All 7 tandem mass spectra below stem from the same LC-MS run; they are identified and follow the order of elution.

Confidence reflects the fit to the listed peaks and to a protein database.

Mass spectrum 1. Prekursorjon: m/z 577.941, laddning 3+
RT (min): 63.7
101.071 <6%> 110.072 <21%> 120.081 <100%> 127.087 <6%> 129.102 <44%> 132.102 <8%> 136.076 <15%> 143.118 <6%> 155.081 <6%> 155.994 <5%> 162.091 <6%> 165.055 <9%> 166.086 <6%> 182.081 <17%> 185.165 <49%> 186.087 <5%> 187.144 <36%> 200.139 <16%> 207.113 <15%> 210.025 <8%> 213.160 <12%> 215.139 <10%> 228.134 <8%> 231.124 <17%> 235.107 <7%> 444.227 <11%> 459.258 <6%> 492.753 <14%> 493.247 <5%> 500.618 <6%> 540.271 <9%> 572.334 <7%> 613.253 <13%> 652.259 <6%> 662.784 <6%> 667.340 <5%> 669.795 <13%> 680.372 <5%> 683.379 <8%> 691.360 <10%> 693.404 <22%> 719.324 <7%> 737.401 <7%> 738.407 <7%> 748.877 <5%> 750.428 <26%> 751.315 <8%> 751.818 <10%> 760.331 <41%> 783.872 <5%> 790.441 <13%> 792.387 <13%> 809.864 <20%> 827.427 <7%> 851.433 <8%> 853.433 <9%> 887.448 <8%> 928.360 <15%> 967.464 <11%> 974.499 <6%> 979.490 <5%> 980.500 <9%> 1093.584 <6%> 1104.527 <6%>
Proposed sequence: IVGQDDHNWRSELY
Assignment confidence: 0.99
Share of listed intensity explained: 26%
Fragment assignments: {"101.07": "immonium Q", "110.07": "immonium H", "136.08": "immonium Y", "182.08": "y1+", "185.17": "a2+", "213.16": "b2+", "667.34": "y5+", "719.32": "b12++", "751.82": "y12-NH3++", "760.33": "y12++", "809.86": "y13++", "967.46": "y7+", "1104.53": "y8+"}

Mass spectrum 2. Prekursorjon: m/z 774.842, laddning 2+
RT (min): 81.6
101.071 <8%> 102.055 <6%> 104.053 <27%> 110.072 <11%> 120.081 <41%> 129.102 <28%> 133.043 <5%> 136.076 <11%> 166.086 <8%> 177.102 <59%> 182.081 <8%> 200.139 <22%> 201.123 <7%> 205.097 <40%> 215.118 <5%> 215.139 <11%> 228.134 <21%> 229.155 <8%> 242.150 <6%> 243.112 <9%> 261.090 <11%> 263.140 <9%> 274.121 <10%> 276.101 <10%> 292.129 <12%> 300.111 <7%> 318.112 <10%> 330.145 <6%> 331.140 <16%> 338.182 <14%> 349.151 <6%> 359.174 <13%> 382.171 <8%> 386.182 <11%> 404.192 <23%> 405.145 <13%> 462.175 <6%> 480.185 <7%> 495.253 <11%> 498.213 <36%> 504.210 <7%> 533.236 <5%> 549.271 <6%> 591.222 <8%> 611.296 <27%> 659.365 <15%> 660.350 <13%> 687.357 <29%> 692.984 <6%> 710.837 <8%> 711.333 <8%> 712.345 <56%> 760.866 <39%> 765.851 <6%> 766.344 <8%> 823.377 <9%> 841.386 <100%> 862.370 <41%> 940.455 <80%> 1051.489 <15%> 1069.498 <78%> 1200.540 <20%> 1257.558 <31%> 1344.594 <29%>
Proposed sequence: GFSGMEVETIC[Carbamidomethyl]RY
Assignment confidence: 0.99
Share of listed intensity explained: 65%
Fragment assignments: {"102.06": "immonium E", "104.05": "immonium M", "120.08": "immonium F", "133.04": "immonium C(cam)", "136.08": "immonium Y", "177.10": "a2+", "182.08": "y1+", "205.10": "b2+", "215.14": "int(TI)", "261.09": "int(ME)", "274.12": "b3-H2O+", "276.10": "int(SGM)", "292.13": "b3+", "318.11": "int(GME)", "331.14": "b4-H2O+", "338.18": "y2+", "349.15": "b4+", "405.15": "int(SGME)", "462.18": "b5-H2O+", "498.21": "y3+", "504.21": "int(ETIC[Carbamidomethyl])", "591.22": "b6-H2O+", "611.30": "y4+", "712.35": "y5+", "823.38": "y6-H2O+", "841.39": "y6+", "940.46": "y7+", "1069.50": "y8+", "1200.54": "y9+", "1257.56": "y10+", "1344.59": "y11+"}

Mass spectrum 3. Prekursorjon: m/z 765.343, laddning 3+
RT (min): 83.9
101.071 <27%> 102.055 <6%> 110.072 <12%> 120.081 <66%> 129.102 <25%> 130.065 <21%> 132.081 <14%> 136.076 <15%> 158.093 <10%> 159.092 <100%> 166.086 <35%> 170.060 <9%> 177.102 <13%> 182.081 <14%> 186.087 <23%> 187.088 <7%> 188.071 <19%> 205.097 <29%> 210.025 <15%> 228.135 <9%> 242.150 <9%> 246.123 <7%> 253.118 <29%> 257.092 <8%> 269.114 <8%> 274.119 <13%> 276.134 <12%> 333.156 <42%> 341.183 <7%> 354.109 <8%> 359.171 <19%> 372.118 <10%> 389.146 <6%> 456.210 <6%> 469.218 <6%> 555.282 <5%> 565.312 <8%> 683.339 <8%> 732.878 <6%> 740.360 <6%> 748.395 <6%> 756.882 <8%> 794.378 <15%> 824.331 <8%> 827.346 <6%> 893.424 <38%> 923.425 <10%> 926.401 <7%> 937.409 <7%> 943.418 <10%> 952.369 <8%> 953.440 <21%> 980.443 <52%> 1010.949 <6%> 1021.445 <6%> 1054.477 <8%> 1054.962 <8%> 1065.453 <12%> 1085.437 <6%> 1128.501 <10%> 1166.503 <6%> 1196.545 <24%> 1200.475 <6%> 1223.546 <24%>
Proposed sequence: WSDPDKDVQGWGENDRGVSF
Assignment confidence: 0.99
Share of listed intensity explained: 53%
Fragment assignments: {"101.07": "immonium Q", "102.06": "immonium E", "120.08": "immonium F", "158.09": "int(QG-CO)", "159.09": "immonium W", "166.09": "y1+", "186.09": "int(QG)", "228.14": "int(VQ)", "246.12": "a2+", "253.12": "y2+", "274.12": "b2+", "341.18": "int(PDK)", "389.15": "b3+", "456.21": "int(DPDK)", "555.28": "int(PDKDV)", "565.31": "y5+", "683.34": "int(PDKDVQ)", "794.38": "y7+", "923.43": "y8+", "926.40": "b8-NH3+", "943.42": "b8+", "953.44": "y17++", "980.44": "y9+", "1010.95": "y18++", "1021.45": "b18++", "1054.48": "y19++", "1128.50": "b10+", "1223.55": "y11+"}

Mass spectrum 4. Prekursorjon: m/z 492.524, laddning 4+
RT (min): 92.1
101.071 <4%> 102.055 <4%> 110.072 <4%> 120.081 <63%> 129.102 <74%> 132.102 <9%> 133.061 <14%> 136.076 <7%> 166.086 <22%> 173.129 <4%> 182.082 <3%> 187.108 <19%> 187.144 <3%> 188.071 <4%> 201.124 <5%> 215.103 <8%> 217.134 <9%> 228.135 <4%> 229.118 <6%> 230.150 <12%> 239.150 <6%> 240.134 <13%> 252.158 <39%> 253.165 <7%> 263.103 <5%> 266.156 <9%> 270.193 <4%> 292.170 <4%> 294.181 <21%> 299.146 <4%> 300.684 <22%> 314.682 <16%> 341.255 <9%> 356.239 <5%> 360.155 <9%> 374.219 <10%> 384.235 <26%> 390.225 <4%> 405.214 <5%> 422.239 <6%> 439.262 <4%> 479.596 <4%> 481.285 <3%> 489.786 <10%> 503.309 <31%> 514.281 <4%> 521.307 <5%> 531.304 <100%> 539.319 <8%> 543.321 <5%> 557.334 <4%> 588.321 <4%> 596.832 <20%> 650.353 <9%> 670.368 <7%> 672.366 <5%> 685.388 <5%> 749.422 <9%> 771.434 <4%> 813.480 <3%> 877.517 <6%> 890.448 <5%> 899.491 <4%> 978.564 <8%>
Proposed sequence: IRNFPFDVTKVEVQKF
Assignment confidence: 0.99
Share of listed intensity explained: 64%
Fragment assignments: {"101.07": "immonium Q", "102.06": "immonium E", "120.08": "immonium F", "166.09": "y1+", "173.13": "int(VT-CO)", "187.11": "int(DV-CO)", "201.12": "int(VT)", "215.10": "int(DV)", "228.14": "int(VQ)", "229.12": "int(VE)", "230.15": "int(TK)", "253.17": "b2-NH3+", "263.10": "int(FD)", "266.16": "b4++", "270.19": "b2+", "294.18": "y2+", "314.68": "b5++", "356.24": "a3+", "360.16": "int(PFD)", "384.24": "b3+", "405.21": "y3-NH3+", "422.24": "y3+", "439.26": "y7++", "479.60": "y12+++", "489.79": "y8++", "503.31": "a4+", "514.28": "b4-NH3+", "521.31": "y4+", "531.30": "b4+", "539.32": "y9++", "588.32": "y10-NH3++", "596.83": "y10++", "650.35": "y5+", "670.37": "y11++", "749.42": "y6+", "877.52": "y7+", "890.45": "b7+", "978.56": "y8+"}

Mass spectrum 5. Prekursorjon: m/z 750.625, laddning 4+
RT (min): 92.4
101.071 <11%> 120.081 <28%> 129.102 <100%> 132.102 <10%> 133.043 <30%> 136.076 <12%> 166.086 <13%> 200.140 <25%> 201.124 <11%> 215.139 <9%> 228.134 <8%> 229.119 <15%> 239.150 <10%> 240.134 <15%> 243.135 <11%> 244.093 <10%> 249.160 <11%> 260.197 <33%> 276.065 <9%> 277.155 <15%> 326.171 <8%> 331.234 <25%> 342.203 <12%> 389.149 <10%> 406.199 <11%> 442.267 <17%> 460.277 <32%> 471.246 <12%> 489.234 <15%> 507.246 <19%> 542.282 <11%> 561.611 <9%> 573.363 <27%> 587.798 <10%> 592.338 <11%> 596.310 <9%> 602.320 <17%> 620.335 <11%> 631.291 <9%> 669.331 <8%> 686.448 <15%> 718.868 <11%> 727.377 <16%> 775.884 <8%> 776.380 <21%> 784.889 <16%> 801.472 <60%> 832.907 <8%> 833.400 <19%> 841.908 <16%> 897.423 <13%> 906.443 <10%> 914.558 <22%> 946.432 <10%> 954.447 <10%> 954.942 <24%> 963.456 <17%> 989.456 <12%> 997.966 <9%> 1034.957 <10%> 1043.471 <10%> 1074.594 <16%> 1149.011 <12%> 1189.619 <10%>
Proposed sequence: QKEGLGVNEVHYVDNQDC[Carbamidomethyl]IDLIEAKL
Assignment confidence: 0.99
Share of listed intensity explained: 72%
Fragment assignments: {"101.07": "a1+", "120.08": "b2-H2O++", "132.10": "y1+", "133.04": "immonium C(cam)", "136.08": "immonium Y", "200.14": "int(AK)", "201.12": "int(EV-CO)", "215.14": "int(IE-CO)", "228.13": "int(GLG)", "229.12": "int(EV)", "239.15": "b2-H2O+", "240.13": "b2-NH3+", "243.14": "int(IE)", "244.09": "int(NE)", "260.20": "y2+", "276.07": "int(DC[Carbamidomethyl])", "331.23": "y3+", "342.20": "int(IDL)", "389.15": "int(DC[Carbamidomethyl]I)", "442.27": "y4-H2O+", "460.28": "y4+", "471.25": "int(DLIE)", "561.61": "b15+++", "573.36": "y5+", "587.80": "b11-NH3++", "596.31": "b11++", "669.33": "b12-NH3++", "686.45": "y6+", "718.87": "b13-NH3++", "727.38": "b13++", "775.88": "b14-H2O++", "776.38": "b14-NH3++", "784.89": "b14++", "801.47": "y7+", "832.91": "b15-H2O++", "833.40": "b15-NH3++", "841.91": "b15++", "897.42": "b16-NH3++", "914.56": "y8+", "954.45": "b17-H2O++", "954.94": "b17-NH3++", "963.46": "b17++", "1034.96": "b18-NH3++", "1043.47": "b18++", "1074.59": "y9+", "1149.01": "b20-NH3++", "1189.62": "y10+"}

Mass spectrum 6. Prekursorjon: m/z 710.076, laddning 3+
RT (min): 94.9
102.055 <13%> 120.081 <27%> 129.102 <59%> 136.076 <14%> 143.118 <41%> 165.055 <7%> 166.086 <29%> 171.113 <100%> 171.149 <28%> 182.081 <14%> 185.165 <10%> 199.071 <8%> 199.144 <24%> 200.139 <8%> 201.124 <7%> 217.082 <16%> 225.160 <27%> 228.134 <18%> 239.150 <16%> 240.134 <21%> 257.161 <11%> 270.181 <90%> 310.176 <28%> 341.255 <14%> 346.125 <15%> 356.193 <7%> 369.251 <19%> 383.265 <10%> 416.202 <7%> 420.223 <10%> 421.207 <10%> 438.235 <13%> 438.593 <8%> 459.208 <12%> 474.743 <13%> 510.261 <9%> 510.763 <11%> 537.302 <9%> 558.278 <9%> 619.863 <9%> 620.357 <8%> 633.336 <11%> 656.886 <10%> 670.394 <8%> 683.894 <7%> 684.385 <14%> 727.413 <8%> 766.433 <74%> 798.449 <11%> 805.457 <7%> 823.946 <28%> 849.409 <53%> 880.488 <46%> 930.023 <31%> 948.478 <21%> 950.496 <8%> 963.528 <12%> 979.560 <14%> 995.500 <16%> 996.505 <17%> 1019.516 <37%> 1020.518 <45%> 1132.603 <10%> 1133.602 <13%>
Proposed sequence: VAVVIDPTRTISAGKVNLGAF
Assignment confidence: 0.90
Share of listed intensity explained: 43%
Fragment assignments: {"120.08": "immonium F", "143.12": "a2+", "166.09": "y1+", "171.11": "b2+", "257.16": "int(AGK)", "270.18": "b3+", "341.26": "a4+", "356.19": "int(NLGA)", "369.25": "b4+", "383.27": "int(AVVI)", "766.43": "y15++", "805.46": "y8+", "823.95": "y16++", "880.49": "y17++", "930.02": "y18++", "963.53": "y10+", "979.56": "y19++"}
Probably mixed in: RAYLESEVAISEELVQKY, 3+, precursor 709.70. Ions: y1+ 182.08, y2+ 310.18, y3+ 438.24, y4+ 537.30, b5+ 633.34, b7+ 849.41, b8+ 948.48, y8+ 995.50, b9+ 1019.52, b10+ 1132.60

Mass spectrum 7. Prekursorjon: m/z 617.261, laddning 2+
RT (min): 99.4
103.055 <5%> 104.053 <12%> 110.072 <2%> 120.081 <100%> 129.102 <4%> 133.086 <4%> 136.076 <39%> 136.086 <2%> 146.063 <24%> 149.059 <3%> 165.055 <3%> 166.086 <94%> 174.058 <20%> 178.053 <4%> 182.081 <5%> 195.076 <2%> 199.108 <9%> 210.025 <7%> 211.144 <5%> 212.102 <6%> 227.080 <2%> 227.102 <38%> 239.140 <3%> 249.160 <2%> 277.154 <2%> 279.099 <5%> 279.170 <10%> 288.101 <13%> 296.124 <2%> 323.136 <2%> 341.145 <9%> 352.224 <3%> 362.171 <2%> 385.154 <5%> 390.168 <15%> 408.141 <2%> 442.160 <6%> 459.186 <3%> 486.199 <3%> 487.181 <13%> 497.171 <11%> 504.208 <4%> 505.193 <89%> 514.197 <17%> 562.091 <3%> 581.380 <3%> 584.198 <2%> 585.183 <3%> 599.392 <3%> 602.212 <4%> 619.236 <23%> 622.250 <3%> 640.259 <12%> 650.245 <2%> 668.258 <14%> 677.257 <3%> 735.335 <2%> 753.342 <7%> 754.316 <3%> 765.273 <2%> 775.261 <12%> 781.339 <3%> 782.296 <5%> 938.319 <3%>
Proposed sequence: [Acetyl]-MNPEYDYLF
Assignment confidence: 0.99
Share of listed intensity explained: 79%
Fragment assignments: {"104.05": "immonium M", "120.08": "immonium F", "136.08": "immonium Y", "146.06": "a1+", "166.09": "y1+", "174.06": "b1+", "199.11": "int(PE-CO)", "212.10": "int(NP)", "227.10": "int(PE)", "249.16": "int(YL-CO)", "277.15": "int(YL)", "279.10": "int(YD)", "279.17": "y2+", "288.10": "b2+", "323.14": "int(NPE-H2O)", "341.15": "int(NPE)", "385.15": "b3+", "390.17": "int(PEY)", "408.14": "int(EYD)", "442.16": "int(YDY)", "486.20": "a4+", "497.17": "b4-NH3+", "504.21": "int(NPEY)", "505.19": "int(PEYD)", "514.20": "b4+", "668.26": "int(PEYDY)", "677.26": "b5+", "775.26": "b6-NH3+", "781.34": "int(PEYDYL)", "938.32": "b7-NH3+"}

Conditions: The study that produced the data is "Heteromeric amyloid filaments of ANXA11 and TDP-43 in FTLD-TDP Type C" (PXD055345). Sample: Homo sapiens. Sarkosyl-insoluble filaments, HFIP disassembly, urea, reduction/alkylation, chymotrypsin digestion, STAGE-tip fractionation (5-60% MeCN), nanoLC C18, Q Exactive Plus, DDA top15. Sample details: material: prefrontal cortex, sarkosyl-insoluble filament extract; clinical group: FTLD-TDP type C; extract: sarkosyl-insoluble, chymotrypsin digest; fraction: 3. The enzyme used for digestion was chymotrypsin. The instrument in this experiment was Q Exactive Plus; ions were fragmented by HCD.